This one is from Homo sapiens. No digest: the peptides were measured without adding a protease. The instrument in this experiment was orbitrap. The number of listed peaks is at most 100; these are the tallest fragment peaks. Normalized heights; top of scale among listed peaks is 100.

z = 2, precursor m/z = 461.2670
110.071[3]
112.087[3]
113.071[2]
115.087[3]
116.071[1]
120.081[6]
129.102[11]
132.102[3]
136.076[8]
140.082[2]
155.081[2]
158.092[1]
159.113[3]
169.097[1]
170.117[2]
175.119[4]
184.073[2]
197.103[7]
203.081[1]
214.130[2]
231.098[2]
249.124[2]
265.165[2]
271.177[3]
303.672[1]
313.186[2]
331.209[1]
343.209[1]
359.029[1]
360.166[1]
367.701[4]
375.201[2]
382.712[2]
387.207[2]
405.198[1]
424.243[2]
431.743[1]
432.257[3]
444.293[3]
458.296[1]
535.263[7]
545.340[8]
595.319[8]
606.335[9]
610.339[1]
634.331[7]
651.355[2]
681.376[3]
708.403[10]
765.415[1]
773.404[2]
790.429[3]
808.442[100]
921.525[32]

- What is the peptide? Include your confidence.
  {"GRYTGVRI": "confident"}

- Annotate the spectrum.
  imm R-NH3 (112.087), y1 (132.102), imm Y (136.076), b2-NH3 (197.103), b2 (214.130), y2-NH3 (271.177), b3-NH3 (360.166), b7-NH3^2 (387.207), y7-NH3^2 (424.243), y4 (444.293), b5 (535.263), y5 (545.340), a6 (606.335), b6 (634.331), y6 (708.403), b7-NH3 (773.404), b7 (790.429), precursor (921.525)

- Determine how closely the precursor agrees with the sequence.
  The theoretical m/z is 461.2669, which gives an error of +0.3 ppm.